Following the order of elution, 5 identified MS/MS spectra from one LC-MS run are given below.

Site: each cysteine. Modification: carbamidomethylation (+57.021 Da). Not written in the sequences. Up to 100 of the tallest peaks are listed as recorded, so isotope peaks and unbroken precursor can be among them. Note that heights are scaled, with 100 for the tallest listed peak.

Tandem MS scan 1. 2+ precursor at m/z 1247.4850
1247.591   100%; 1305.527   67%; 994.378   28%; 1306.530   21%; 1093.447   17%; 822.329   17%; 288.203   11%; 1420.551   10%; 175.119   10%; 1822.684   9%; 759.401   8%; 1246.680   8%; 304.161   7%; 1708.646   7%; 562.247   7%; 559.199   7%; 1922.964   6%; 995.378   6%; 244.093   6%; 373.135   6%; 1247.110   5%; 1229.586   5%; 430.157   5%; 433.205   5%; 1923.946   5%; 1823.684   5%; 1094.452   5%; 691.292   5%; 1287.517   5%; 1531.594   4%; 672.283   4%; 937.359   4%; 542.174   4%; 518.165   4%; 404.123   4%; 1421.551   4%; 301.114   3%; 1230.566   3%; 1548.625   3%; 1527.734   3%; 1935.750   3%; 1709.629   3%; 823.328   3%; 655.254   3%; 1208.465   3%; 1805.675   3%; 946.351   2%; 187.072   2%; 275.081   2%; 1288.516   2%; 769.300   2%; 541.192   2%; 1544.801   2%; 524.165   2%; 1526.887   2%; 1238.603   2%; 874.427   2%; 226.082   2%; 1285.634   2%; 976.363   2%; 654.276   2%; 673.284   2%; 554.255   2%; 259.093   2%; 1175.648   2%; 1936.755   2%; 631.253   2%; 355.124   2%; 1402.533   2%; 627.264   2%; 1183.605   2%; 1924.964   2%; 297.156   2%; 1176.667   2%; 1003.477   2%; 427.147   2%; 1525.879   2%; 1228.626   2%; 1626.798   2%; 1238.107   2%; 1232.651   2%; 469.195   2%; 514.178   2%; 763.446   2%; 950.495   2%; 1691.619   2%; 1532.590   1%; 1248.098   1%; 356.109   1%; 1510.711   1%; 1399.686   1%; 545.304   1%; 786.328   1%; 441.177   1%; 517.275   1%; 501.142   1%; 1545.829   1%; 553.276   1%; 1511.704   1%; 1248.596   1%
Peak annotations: 175.119 -> y_1 | 187.072 -> b_2 | 226.082 -> internal NE-H2O | 244.093 -> internal NE | 259.093 -> internal EE | 275.081 -> internal NC | 301.114 -> b_3 | 304.161 -> y_2 | 355.124 -> internal NEE-H2O | 373.135 -> internal NEE | 404.123 -> internal CQD | 430.157 -> b_4 | 433.205 -> y_3 | 518.165 -> internal NCQD | 541.192 -> b_5-H2O | 542.174 -> b_5-NH3 | 559.199 -> b_5 | 562.247 -> y_4 | 654.276 -> b_6-H2O | 655.254 -> b_6-NH3 | 672.283 -> b_6 | 673.284 -> b_6 M+1 | 691.292 -> y_5 | 769.300 -> b_7-NH3 | 786.328 -> b_7 | 822.329 -> y_6 | 823.328 -> y_6 M+1 | 937.359 -> y_7 | 946.351 -> b_8 | 976.363 -> y_8-H2O | 994.378 -> y_8 | 995.378 -> y_8 M+1 | 1093.447 -> y_9 | 1094.452 -> y_9 M+1 | 1208.465 -> y_10 | 1287.517 -> y_11-H2O | 1288.516 -> y_11-H2O M+1 | 1305.527 -> y_11 | 1306.530 -> y_11 M+1 | 1402.533 -> y_12-H2O | 1420.551 -> y_12 | 1421.551 -> y_12 M+1 | 1531.594 -> y_13-NH3 | 1532.590 -> y_13-NH3 M+1 | 1548.625 -> y_13 | 1691.619 -> y_14-NH3 | 1708.646 -> y_14 | 1822.684 -> y_15 | 1823.684 -> y_15 M+1
Peptide call: DANEELNCQDPDVGDMEEEER
Confidence: almost certain

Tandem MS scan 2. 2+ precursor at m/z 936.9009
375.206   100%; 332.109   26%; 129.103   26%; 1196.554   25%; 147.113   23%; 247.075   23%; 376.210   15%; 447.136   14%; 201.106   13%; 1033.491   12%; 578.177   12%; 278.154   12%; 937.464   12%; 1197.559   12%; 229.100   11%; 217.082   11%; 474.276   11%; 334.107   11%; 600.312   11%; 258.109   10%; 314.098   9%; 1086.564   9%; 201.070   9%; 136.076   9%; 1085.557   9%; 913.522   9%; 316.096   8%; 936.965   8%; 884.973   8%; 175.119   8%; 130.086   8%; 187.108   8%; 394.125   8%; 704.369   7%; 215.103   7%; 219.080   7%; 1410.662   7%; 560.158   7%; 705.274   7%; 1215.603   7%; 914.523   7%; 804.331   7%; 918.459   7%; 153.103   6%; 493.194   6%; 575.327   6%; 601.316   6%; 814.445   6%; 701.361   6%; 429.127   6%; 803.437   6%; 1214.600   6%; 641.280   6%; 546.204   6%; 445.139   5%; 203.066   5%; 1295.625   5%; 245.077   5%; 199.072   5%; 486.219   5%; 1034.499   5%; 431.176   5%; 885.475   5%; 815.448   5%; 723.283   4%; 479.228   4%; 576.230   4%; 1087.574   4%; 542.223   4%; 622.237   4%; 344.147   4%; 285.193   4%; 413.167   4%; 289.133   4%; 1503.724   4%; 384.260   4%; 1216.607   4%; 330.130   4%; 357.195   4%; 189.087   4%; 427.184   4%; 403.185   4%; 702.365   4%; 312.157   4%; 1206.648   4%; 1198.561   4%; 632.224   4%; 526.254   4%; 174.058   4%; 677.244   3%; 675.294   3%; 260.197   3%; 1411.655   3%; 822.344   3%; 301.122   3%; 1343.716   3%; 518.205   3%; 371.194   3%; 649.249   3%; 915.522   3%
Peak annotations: 129.103 -> y_1-H2O | 130.086 -> y_1-NH3 | 136.076 -> immonium Y | 147.113 -> y_1 | 187.108 -> internal DV-CO | 189.087 -> internal SE-CO | 199.072 -> internal SE-H2O | 201.106 -> internal PM-CO | 203.066 -> internal DS | 215.103 -> internal DV | 217.082 -> internal SE | 219.080 -> a_2 | 229.100 -> internal PM | 245.077 -> internal ED | 247.075 -> b_2 | 278.154 -> y_2 | 314.098 -> internal DSE-H2O | 316.096 -> b_3-H2O | 330.130 -> internal DDV | 332.109 -> internal DSE | 334.107 -> b_3 | 344.147 -> internal EDV | 357.195 -> y_3-H2O | 375.206 -> y_3 | 376.210 -> y_3 M+1 | 394.125 -> internal YDD | 431.176 -> internal SEDV | 445.139 -> b_4-H2O | 447.136 -> internal DSED | 474.276 -> y_4 | 493.194 -> internal DVYD | 575.327 -> y_5 | 578.177 -> b_5 | 649.249 -> a_6 | 677.244 -> b_6 | 704.369 -> y_6 | 803.437 -> y_7 | 918.459 -> y_8 | 1033.491 -> y_9 | 1034.499 -> y_9 M+1 | 1196.554 -> y_10 | 1197.559 -> y_10 M+1 | 1198.561 -> y_10 M+2 | 1295.625 -> y_11 | 1410.662 -> y_12 | 1411.655 -> y_12 M+1
Peptide call: MDSEDVYDDVETVPMK
Confidence: almost certain

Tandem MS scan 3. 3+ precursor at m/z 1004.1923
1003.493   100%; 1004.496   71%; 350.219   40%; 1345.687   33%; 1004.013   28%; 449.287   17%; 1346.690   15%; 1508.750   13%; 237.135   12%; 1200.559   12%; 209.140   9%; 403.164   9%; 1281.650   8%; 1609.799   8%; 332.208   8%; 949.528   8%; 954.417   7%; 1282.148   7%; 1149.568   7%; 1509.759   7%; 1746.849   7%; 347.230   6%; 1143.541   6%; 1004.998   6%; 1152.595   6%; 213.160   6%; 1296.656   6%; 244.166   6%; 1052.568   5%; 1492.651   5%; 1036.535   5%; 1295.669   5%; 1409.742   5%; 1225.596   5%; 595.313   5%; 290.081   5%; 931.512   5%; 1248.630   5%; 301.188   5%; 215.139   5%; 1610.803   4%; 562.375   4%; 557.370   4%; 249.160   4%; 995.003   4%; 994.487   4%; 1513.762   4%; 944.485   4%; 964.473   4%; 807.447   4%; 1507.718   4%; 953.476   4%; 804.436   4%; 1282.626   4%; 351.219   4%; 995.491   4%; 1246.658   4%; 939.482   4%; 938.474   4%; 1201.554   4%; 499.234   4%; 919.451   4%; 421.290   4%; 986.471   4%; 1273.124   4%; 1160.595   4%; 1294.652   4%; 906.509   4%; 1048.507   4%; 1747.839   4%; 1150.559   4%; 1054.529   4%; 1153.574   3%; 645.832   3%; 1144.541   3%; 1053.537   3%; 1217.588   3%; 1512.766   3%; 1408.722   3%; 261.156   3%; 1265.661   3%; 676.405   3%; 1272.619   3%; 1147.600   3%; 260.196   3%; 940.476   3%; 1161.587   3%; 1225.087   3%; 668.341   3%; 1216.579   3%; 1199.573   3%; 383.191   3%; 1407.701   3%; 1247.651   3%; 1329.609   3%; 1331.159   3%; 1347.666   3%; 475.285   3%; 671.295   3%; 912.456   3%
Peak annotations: 209.140 -> internal VH-CO | 213.160 -> b_2 | 237.135 -> internal VH | 260.196 -> y_2 | 332.208 -> b_3-H2O | 347.230 -> y_3 | 350.219 -> b_3 | 351.219 -> b_3 M+1 | 421.290 -> a_4 | 449.287 -> b_4 | 475.285 -> y_4 | 562.375 -> b_5 | 676.405 -> b_6 | 804.436 -> y_7 | 807.447 -> b_7 | 906.509 -> b_8 | 931.512 -> b_17++ | 1048.507 -> y_9 | 1149.568 -> y_10 | 1216.579 -> y_22-NH3++ | 1225.087 -> y_22++ | 1225.596 -> y_22++ M+1 | 1248.630 -> y_11 | 1272.619 -> y_23-H2O++ | 1273.124 -> y_23-H2O++ M+1 | 1281.650 -> y_23++ | 1282.148 -> y_23++ M+1 | 1331.159 -> y_24++ | 1345.687 -> y_12 | 1346.690 -> y_12 M+1 | 1508.750 -> y_13 | 1509.759 -> y_13 M+1 | 1609.799 -> y_14 | 1610.803 -> y_14 M+1 | 1746.849 -> y_15 | 1747.839 -> y_15 M+1
Peptide call: LVHVLNMVTGTVHTYPVTEDESLQSLK
Confidence: almost certain

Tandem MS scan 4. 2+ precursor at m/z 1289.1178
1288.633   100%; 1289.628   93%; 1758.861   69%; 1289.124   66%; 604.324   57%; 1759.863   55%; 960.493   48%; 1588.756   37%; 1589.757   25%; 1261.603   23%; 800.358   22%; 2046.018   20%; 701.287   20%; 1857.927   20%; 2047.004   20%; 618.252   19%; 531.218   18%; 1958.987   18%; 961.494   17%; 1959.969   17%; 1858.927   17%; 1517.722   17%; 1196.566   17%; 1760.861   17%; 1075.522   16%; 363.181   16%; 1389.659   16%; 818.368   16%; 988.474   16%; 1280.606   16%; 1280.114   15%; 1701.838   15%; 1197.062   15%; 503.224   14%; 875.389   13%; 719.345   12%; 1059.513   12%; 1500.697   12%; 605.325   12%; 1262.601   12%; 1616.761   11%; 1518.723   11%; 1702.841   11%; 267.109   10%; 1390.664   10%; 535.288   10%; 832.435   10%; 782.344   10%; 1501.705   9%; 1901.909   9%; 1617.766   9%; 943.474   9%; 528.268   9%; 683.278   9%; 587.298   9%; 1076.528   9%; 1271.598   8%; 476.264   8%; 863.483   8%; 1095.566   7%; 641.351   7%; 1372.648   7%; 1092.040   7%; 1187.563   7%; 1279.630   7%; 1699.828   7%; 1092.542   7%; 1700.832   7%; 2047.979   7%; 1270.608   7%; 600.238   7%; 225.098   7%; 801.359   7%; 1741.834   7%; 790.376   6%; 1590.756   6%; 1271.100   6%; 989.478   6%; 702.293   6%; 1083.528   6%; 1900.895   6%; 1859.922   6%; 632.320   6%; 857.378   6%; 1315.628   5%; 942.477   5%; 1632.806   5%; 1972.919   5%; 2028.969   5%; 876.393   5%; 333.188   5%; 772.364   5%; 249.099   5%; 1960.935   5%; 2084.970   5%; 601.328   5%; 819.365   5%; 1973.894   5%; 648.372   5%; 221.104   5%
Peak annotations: 225.098 -> internal HS | 249.099 -> internal EH-H2O | 267.109 -> internal EH | 363.181 -> y_3 | 476.264 -> y_4 | 503.224 -> a_4 | 531.218 -> b_4 | 587.298 -> y_5-NH3 | 600.238 -> b_5-H2O | 604.324 -> y_5 | 605.325 -> y_5 M+1 | 618.252 -> b_5 | 701.287 -> b_6-H2O | 702.293 -> b_6-H2O M+1 | 719.345 -> y_6 | 790.376 -> a_7 | 800.358 -> b_7-H2O | 801.359 -> b_7-H2O M+1 | 818.368 -> b_7 | 819.365 -> b_7 M+1 | 832.435 -> y_7 | 857.378 -> b_8-H2O | 875.389 -> b_8 | 876.393 -> b_8 M+1 | 942.477 -> y_8-H2O | 943.474 -> y_8-NH3 | 960.493 -> y_8 | 961.494 -> y_8 M+1 | 988.474 -> b_9 | 989.478 -> b_9 M+1 | 1059.513 -> b_10 | 1075.522 -> y_9 | 1076.528 -> y_9 M+1 | 1083.528 -> y_19-NH3++ | 1092.040 -> y_19++ | 1092.542 -> y_19++ M+1 | 1187.563 -> b_11 | 1261.603 -> y_10 | 1262.601 -> y_10 M+1 | 1315.628 -> b_12 | 1389.659 -> y_11 | 1390.664 -> y_11 M+1 | 1500.697 -> y_12-NH3 | 1501.705 -> y_12-NH3 M+1 | 1517.722 -> y_12 | 1518.723 -> y_12 M+1 | 1588.756 -> y_13 | 1589.757 -> y_13 M+1 | 1590.756 -> y_13 M+2 | 1701.838 -> y_14 | 1702.841 -> y_14 M+1 | 1741.834 -> y_15-NH3 | 1758.861 -> y_15 | 1759.863 -> y_15 M+1 | 1760.861 -> y_15 M+2 | 1857.927 -> y_16 | 1858.927 -> y_16 M+1 | 1859.922 -> y_16 M+2 | 1958.987 -> y_17 | 1972.919 -> b_17 | 2046.018 -> y_18
Peptide call: YTEHSTVGLAQQWDQLDQLGMR at M+1
Confidence: highly likely

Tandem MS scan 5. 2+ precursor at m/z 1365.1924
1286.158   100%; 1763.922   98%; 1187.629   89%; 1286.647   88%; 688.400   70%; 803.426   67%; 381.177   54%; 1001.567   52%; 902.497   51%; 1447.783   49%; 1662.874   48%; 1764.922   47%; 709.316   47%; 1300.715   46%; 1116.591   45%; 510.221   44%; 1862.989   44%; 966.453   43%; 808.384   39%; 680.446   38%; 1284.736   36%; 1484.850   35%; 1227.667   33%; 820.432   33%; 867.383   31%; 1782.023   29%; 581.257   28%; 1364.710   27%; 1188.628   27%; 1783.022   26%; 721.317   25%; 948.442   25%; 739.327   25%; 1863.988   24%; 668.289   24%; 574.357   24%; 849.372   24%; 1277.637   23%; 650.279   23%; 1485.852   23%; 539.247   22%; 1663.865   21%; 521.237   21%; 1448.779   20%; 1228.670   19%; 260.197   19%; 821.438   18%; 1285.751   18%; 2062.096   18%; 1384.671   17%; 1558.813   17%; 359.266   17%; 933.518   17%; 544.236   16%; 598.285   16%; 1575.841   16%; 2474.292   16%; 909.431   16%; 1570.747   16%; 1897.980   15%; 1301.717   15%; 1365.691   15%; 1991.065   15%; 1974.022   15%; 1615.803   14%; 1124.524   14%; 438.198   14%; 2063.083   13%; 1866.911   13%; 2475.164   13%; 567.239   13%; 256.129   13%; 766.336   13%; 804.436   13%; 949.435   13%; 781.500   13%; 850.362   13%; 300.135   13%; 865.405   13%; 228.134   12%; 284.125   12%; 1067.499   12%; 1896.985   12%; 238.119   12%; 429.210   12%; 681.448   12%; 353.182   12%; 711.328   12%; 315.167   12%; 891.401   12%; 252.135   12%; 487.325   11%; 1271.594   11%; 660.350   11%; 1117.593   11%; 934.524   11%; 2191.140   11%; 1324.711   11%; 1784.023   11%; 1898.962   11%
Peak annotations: 228.134 -> a_3 | 238.119 -> b_3-H2O | 252.135 -> internal GPP | 256.129 -> b_3 | 260.197 -> y_2 | 284.125 -> internal PGE | 315.167 -> internal SQV | 353.182 -> b_4 | 359.266 -> y_3 | 381.177 -> internal PPGE | 429.210 -> internal NSQV | 487.325 -> y_4 | 510.221 -> internal PPGEE | 521.237 -> b_6-H2O | 539.247 -> b_6 | 574.357 -> y_5 | 581.257 -> internal PPGEEA | 650.279 -> b_7-H2O | 668.289 -> b_7 | 688.400 -> y_6 | 711.328 -> a_8 | 721.317 -> b_8-H2O | 739.327 -> b_8 | 803.426 -> y_7 | 804.436 -> y_7 M+1 | 849.372 -> b_9-H2O | 850.362 -> b_9-NH3 | 867.383 -> b_9 | 902.497 -> y_8 | 948.442 -> b_10-H2O | 966.453 -> b_10 | 1001.567 -> y_9 | 1067.499 -> b_11 | 1116.591 -> y_10 | 1117.593 -> y_10 M+1 | 1187.629 -> y_11 | 1188.628 -> y_11 M+1 | 1277.637 -> y_24-NH3++ | 1286.158 -> y_24++ | 1300.715 -> y_12 | 1301.717 -> y_12 M+1 | 1447.783 -> y_13 | 1448.779 -> y_13 M+1 | 1558.813 -> y_14-NH3 | 1575.841 -> y_14 | 1662.874 -> y_15 | 1663.865 -> y_15 M+1 | 1763.922 -> y_16 | 1764.922 -> y_16 M+1 | 1862.989 -> y_17 | 1863.988 -> y_17 M+1 | 1974.022 -> y_18-NH3 | 1991.065 -> y_18 | 2062.096 -> y_19 | 2063.083 -> y_19 M+1 | 2191.140 -> y_20
Peptide call: TGPPGEEAQVTSQFIADVVDNSQVIK
Confidence: almost certain

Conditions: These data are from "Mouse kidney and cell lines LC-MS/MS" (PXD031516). Organism of origin: Mus musculus. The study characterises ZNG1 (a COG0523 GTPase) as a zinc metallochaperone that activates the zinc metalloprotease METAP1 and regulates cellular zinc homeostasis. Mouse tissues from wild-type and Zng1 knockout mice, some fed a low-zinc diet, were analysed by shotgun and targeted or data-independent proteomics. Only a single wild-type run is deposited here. The sample: genotype: wild type. Enzyme: trypsin. Dissociation method: HCD.